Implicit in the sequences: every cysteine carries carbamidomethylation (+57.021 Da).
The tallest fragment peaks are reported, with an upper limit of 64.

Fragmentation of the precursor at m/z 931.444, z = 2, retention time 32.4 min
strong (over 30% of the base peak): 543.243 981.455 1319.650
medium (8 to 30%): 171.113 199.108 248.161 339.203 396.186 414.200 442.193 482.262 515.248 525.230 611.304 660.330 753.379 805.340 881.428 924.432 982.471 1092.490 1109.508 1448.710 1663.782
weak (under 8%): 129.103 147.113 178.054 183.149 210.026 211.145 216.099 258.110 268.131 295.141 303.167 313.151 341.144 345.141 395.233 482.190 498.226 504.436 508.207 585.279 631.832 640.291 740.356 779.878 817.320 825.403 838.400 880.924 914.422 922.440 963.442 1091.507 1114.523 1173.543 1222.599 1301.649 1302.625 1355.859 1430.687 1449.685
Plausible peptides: {"TPSQEPIQGPSEESFTK": "near certain"}
Mods: none | Chemical formula: C80H124N20O31 | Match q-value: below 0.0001 | Residues whose order the peaks leave open: S3-Q4, P10-S11
Ion assignments:
129.103  y1-H2O
147.113  y1
171.113  a2
183.149  int(PI-CO)
199.108  b2
211.145  int(PI)
216.099  int(SQ)
248.161  y2
258.110  int(QE)
268.131  b3-H2O
295.141  int(PSQ-H2O)
313.151  int(PSQ)
339.203  int(PIQ)
345.141  int(SQE)
395.233  y3
396.186  b4-H2O
414.200  b4
442.193  int(PSQE)
482.262  y4
515.248  a5
525.230  b5-H2O
543.243  b5
611.304  y5
640.291  b6
660.330  y12++
740.356  y6
753.379  b7
779.878  y14-H2O++
880.924  y16++
881.428  y16++ 13C
922.440  precursor-H2O++
924.432  y8
963.442  y9-H2O
981.455  y9
1091.507  y10-H2O
1092.490  y10-NH3
1109.508  y10
1222.599  y11
1301.649  y12-H2O
1302.625  y12-NH3
1319.650  y12
1430.687  y13-H2O
1663.782  y15

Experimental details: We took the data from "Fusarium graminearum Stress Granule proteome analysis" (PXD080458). Sample species: Fusarium graminearum. Sample details: extract: stress granule-enriched fraction. Digestion: trypsin. Instrument used: Q Exactive.